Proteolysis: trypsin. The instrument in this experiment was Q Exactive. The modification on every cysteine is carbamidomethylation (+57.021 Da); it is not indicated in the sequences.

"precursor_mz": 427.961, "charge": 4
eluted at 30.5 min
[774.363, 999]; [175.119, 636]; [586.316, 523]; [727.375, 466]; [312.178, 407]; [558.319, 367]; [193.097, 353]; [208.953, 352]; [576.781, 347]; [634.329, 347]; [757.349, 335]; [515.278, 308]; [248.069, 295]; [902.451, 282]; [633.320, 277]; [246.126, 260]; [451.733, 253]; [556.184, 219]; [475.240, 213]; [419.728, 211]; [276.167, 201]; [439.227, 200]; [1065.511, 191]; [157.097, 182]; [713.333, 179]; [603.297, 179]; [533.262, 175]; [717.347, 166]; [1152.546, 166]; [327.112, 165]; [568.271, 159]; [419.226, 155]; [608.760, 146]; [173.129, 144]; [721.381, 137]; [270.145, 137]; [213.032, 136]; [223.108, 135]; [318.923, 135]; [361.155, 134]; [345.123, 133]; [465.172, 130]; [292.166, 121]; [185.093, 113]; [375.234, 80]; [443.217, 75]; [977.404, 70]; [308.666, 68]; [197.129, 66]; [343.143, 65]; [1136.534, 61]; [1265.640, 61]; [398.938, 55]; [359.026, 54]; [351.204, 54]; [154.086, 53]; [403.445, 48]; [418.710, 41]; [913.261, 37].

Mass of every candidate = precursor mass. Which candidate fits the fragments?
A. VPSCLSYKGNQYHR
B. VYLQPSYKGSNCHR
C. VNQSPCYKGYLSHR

Choice A, VPSCLSYKGNQYHR.

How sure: 99%
Peak assignments: 774.363 -> y6; 175.119 -> y1; 312.178 -> y2; 576.781 -> y9 2+; 757.349 -> y6-NH3; 248.069 -> SC internal; 902.451 -> y7; 633.320 -> y10 2+; 451.733 -> y7 2+; 475.240 -> y3; 1065.511 -> y8; 157.097 -> PS-CO internal; 713.333 -> y11 2+; 603.297 -> y4; 533.262 -> y8 2+; 717.347 -> y5; 1152.546 -> y9; 327.112 -> PSC-H2O internal; 568.271 -> y9-NH3 2+; 361.155 -> SCL internal; 345.123 -> PSC internal; 292.166 -> YK internal; 185.093 -> PS internal; 443.217 -> y7-NH3 2+; 197.129 -> b2; 343.143 -> SCL-H2O internal; 1265.640 -> y10